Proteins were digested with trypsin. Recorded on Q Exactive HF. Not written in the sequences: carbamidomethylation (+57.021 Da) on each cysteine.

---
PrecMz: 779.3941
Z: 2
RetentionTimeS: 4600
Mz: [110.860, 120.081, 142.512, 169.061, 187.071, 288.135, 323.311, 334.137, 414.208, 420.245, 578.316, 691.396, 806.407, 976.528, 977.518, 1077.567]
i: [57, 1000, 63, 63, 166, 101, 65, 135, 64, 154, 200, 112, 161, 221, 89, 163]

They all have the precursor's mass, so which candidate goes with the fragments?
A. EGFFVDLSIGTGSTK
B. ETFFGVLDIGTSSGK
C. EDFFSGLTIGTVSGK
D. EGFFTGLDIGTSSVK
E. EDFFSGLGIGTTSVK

Choice D (EGFFTGLDIGTSSVK).

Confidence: 0.99
Explained peaks:
Imm-F 120.081
y10 976.528
y6 578.316
b2 187.071
y11 1077.567
y4 420.245
b3 334.137
y7 691.396
b2-H2O 169.061